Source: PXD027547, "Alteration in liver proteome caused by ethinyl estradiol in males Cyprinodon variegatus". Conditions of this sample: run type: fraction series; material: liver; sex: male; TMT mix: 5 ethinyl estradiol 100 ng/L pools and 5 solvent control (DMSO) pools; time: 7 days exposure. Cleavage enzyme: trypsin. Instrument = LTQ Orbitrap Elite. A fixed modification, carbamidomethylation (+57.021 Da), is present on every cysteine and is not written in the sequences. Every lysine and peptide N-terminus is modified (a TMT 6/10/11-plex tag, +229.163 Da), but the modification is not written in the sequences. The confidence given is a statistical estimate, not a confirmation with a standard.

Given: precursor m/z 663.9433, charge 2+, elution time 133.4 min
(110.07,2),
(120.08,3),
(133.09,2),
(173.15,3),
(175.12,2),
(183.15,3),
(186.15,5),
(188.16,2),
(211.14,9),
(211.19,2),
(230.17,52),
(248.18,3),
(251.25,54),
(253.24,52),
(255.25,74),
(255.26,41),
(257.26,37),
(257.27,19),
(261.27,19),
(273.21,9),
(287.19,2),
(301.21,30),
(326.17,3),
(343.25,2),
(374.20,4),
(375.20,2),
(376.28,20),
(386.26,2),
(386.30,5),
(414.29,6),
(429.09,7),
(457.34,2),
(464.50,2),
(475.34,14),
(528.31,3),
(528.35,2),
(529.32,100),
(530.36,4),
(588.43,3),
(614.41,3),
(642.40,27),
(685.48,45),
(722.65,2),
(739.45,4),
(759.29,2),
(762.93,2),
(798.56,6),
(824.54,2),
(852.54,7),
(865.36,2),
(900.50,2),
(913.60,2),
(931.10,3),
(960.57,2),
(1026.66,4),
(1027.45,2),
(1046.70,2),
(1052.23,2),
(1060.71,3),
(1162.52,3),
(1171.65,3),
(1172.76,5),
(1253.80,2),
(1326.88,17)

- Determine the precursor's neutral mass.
  Subtract 1.00728 from the m/z and multiply the result by 2: 1325.872 Da.

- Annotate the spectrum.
  376.28 [y1+]; 475.34 [y2+]; 588.43 [y3+]; 685.48 [y4+]; 798.56 [y5+]; 913.60 [y6+]; 301.21 [b1+]; 414.29 [b2+]; 529.32 [b3+]; 642.40 [b4+]; 739.45 [b5+]; 852.54 [b6+]; 457.34 [y2-H2O+]; 273.21 [a1+]; 386.30 [a2+]; 614.41 [a4+]; 824.54 [a6+]; 1326.88 [precursor+]; 326.17 [internal-DIP]; 230.17 [cleaved tag]

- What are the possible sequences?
  AIDIPLVK - almost certain, 99%

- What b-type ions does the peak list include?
  b1, b2, b3, b4, b5 and b6.